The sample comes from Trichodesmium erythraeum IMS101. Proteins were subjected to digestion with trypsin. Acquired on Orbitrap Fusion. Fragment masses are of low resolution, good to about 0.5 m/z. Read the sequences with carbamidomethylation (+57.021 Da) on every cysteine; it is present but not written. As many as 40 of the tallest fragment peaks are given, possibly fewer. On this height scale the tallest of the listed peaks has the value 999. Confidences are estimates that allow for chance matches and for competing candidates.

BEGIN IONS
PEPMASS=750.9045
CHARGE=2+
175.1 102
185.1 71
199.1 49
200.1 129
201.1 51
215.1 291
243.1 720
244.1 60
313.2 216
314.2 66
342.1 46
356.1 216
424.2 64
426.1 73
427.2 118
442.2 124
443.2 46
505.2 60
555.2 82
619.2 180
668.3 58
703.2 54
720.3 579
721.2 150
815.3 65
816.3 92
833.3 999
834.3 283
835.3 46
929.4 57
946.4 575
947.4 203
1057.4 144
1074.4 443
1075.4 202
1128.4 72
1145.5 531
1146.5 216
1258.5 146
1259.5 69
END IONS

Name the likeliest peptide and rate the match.
#1 LEIAQILTNNSER [99%]

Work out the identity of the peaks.
y7 at 833.3, b2 at 243.1, y6 at 720.3, y8 at 946.4, y10 at 1145.5, y9 at 1074.4, a2 at 215.1, y7 M+1 at 834.3, b3 at 356.1, y10 M+1 at 1146.5, y8 M+1 at 947.4, y9 M+1 at 1075.4, y5 at 619.2, y6 M+1 at 721.2, y11 at 1258.5, y9-NH3 at 1057.4, b4 at 427.2, y1 at 175.1, y7-NH3 at 816.3, b5 at 555.2, y10-NH3 at 1128.4, y11 M+1 at 1259.5, y7-H2O at 815.3, y4 at 505.2, b6 at 668.3, y8-NH3 at 929.4, y6-NH3 at 703.2

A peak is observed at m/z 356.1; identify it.
That peak, m/z 356.1, is b3: the first 3 residues (LEI), charge 1+.

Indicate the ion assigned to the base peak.
The ion y7 accounts for m/z 833.3: the last 7 residues (LTNNSER), charge 1+.

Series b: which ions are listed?
b2, b3, b4, b5 and b6.

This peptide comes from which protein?
Phycobiliprotein ApcE (Tery_2209, Q112Y6), residues 54 to 66.